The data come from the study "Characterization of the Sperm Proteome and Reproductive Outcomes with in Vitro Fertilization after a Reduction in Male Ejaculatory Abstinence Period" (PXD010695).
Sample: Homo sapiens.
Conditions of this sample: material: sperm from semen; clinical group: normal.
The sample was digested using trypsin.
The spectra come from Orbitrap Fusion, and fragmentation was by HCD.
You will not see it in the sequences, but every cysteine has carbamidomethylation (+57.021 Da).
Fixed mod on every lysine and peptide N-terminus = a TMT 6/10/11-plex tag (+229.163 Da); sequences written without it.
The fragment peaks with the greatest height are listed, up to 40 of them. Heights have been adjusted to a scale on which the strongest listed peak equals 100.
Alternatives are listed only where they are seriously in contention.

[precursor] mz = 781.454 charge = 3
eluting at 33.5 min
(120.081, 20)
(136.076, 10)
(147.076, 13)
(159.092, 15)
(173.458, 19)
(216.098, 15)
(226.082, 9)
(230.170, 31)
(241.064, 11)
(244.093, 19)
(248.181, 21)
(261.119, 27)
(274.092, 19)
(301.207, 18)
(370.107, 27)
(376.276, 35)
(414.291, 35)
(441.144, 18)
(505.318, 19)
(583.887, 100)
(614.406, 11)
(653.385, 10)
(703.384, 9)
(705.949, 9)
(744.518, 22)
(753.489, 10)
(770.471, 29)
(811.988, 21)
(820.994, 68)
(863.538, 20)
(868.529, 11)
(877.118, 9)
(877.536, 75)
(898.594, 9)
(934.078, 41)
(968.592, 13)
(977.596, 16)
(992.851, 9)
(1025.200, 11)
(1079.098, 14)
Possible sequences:
#1 ALPGQLKPFETLLSQNQ (confidence 99%)
PTMs: only the fixed ones; Calculated mass: 2341.3411 Da; Share of listed intensity explained: 63%; Backbone bonds with an ion: 11 of 16; Protein match: Glutathione S-transferase P (GSTP1, P09211); Residues: 122-138; Precursor neutral mass: 2341.340 Da; Peptide ends: one end was not made by the enzyme; Stretches of unproven order: P3-K7, P8-F9
What each peak is:
(120.081, 20) [imm(F)]
(136.076, 10) [unassigned]
(147.076, 13) [y1]
(159.092, 15) [unassigned]
(173.458, 19) [unassigned]
(216.098, 15) [int. SQ]
(226.082, 9) [unassigned]
(230.170, 31) [cleaved tag]
(241.064, 11) [unassigned]
(244.093, 19) [y2-NH3]
(248.181, 21) [unassigned]
(261.119, 27) [y2]
(274.092, 19) [unassigned]
(301.207, 18) [b1]
(370.107, 27) [unassigned]
(376.276, 35) [unassigned]
(414.291, 35) [b2]
(441.144, 18) [unassigned]
(505.318, 19) [unassigned]
(583.887, 100) [b7 2+]
(614.406, 11) [unassigned]
(653.385, 10) [unassigned]
(703.384, 9) [unassigned]
(705.949, 9) [b9 2+]
(744.518, 22) [unassigned]
(753.489, 10) [unassigned]
(770.471, 29) [b10 2+]
(811.988, 21) [b11-H2O 2+]
(820.994, 68) [b11 2+]
(863.538, 20) [unassigned]
(868.529, 11) [b12-H2O 2+]
(877.118, 9) [unassigned]
(877.536, 75) [b12 2+]
(898.594, 9) [unassigned]
(934.078, 41) [b13 2+]
(968.592, 13) [b14-H2O 2+]
(977.596, 16) [b14 2+]
(992.851, 9) [unassigned]
(1025.200, 11) [unassigned]
(1079.098, 14) [unassigned]